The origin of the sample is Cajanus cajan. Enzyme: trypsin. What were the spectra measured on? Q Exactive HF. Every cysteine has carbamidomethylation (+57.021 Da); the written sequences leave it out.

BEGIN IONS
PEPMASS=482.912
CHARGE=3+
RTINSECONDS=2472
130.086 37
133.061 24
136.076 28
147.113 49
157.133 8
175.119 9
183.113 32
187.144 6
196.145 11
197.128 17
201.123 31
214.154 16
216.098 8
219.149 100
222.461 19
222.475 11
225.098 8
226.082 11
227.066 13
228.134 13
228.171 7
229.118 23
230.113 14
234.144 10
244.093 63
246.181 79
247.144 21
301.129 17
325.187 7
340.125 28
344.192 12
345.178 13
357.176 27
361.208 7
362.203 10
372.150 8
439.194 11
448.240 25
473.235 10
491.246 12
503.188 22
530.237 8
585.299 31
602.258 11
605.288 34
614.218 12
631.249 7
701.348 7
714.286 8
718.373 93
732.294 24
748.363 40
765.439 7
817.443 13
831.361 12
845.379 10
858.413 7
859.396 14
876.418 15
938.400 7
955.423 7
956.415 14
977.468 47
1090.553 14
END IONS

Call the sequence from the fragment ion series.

Precursor (3+) at m/z 482.912: neutral mass 1445.714 Da.

y-ion ladder, read starting at the C-terminus, from H2O plus a proton (19.018):
y1 147.113: +128.095 = K
y2 246.181: +99.068 = V
y3 361.208: +115.027 = D
y4 448.240: +87.032 = S
y5 585.299: +137.059 = H
y6 748.363: +163.064 = Y
y7 876.418: +128.055 = Q
y8 977.468: +101.050 = T
y9 1090.553: +113.085 = L/I
Subtract the last y ion from the whole peptide (MH+): 356.17 = residues not identified by this step

The b ions, taken from the N-terminus, build up from a proton (1.007):
b2 229.118: +228.111 = a gap that could be D + L/I, or E + V, or M + P
b3 357.176: +128.058 = Q

So far the sequence reads <228.111>QLTQYHSDVK, with masses in place of the unread parts. L = Leu or Ile.

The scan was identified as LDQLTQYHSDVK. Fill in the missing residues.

The gap of 228.111 is LD, calculated 228.111.
Its calculated mass is 1445.715 Da, and the precursor gives 1445.714.

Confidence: secure, 99%
Labelled peaks:
m/z 130.086: y1-17
m/z 136.076: imm(Y)
m/z 147.113: y1
m/z 201.123: a2
m/z 228.171: y2-18
m/z 229.118: b2
m/z 246.181: y2
m/z 340.125: internal HSD
m/z 357.176: b3
m/z 361.208: y3
m/z 439.194: internal HSDV
m/z 448.240: y4
m/z 491.246: b8-18^2
m/z 503.188: internal YHSD
m/z 530.237: internal TQYH
m/z 585.299: y5
m/z 748.363: y6
m/z 858.413: y7-18
m/z 859.396: y7-17
m/z 876.418: y7
m/z 977.468: y8
m/z 1090.553: y9
Likely also present: FVLNEQSK [z=2] - y2 234.144, b2 247.144, y3 362.203, y5 605.288, y6 718.373, y7 817.443